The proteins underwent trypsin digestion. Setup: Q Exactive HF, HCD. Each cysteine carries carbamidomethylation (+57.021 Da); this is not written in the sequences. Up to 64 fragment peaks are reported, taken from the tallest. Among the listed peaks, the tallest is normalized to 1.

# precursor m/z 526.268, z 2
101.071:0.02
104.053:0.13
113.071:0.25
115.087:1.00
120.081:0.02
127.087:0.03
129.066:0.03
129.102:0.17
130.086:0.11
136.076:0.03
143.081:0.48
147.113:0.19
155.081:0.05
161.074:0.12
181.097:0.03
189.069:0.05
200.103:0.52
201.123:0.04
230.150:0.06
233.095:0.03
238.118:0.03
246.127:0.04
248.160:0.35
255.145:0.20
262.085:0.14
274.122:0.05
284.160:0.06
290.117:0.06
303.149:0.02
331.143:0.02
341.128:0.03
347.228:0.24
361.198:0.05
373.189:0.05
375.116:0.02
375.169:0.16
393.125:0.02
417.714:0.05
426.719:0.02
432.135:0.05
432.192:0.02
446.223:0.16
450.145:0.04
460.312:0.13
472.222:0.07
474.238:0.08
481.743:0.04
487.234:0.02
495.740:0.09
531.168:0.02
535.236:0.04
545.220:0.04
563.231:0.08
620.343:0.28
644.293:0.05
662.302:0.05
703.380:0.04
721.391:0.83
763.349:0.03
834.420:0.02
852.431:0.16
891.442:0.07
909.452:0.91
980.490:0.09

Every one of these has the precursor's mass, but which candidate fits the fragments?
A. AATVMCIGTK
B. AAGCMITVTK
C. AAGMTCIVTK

AAGMTCIVTK, candidate C.

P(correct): 0.99
Matched peaks: 101.071 [internal-AG-CO], 104.053 [M immonium], 115.087 [a2+], 129.066 [internal-AG], 129.102 [y1-H2O+], 130.086 [y1-NH3+], 143.081 [b2+], 147.113 [y1+], 161.074 [internal-GM-CO], 189.069 [internal-GM], 200.103 [b3+], 201.123 [internal-VT], 230.150 [y2-H2O+], 233.095 [internal-MT], 246.127 [internal-CI-CO], 248.160 [y2+], 262.085 [internal-TC], 274.122 [internal-CI], 290.117 [internal-GMT], 303.149 [a4+], 331.143 [b4+], 347.228 [y3+], 361.198 [y6++], 373.189 [internal-CIV], 375.116 [internal-MTC-H2O], 375.169 [internal-TCI], 393.125 [internal-MTC], 417.714 [y7-H2O++], 426.719 [y7++], 432.192 [b5+], 446.223 [y8-H2O++], 450.145 [internal-GMTC], 460.312 [y4+], 474.238 [internal-TCIV], 481.743 [y9-H2O++], 620.343 [y5+], 703.380 [y6-H2O+], 721.391 [y6+], 834.420 [y7-H2O+], 852.431 [y7+], 891.442 [y8-H2O+], 909.452 [y8+], 980.490 [y9+]